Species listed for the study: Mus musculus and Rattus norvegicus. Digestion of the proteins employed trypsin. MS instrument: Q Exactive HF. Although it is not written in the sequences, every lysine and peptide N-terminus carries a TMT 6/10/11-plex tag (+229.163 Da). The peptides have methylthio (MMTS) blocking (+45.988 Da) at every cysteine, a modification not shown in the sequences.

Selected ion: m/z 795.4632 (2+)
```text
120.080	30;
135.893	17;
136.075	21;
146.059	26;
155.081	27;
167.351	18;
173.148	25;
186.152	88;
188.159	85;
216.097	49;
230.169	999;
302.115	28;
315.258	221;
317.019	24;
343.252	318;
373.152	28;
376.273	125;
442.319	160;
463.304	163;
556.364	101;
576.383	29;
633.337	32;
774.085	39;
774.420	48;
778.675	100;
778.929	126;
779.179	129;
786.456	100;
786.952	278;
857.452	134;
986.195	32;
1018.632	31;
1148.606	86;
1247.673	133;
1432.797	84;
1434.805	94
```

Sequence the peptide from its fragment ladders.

With m/z 795.4632 and charge 2+, the precursor has a neutral mass of 1588.912 Da.

The y-ion series, read from the C-terminus, with a start of 19.018 (water plus a proton):
y1 376.273: +357.255 = K(+229.16)
y2 463.304: +87.031 = S
y3 576.383: +113.079 = L/I
y ion 1148.606: +572.223 = a gap, not read here
y ion 1247.673: +99.067 = V
From the last y ion up to MH+: 342.25 = L/I with the terminal +229.16

b ladder, read from the N-terminal end, beginning with a proton (1.007):
b1 343.252: +342.245 = L/I with the terminal +229.16
b2 442.319: +99.067 = V
b3 556.364: +114.045 = N

b 556.364 plus y 576.383 differs from the neutral mass plus two protons by 458.18 = a gap, not read here

Combined: LVN{458.18}LSK. These steps give only the mass of each gap. Read L as L or I.

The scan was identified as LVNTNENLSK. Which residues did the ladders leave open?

458.18 Da is TNEN, whose residues add up to 458.176.
Calculated mass 1588.919 Da; observed 1588.912 Da.

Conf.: 0.99
Assigned peaks: 216.097 int. NT, 230.169 cleaved tag, 315.258 a(1), 343.252 b(1), 376.273 y(1), 442.319 b(2), 463.304 y(2), 556.364 b(3), 576.383 y(3), 786.456 prec-H2O 2+, 786.952 prec-NH3 2+, 1148.606 y(8), 1247.673 y(9)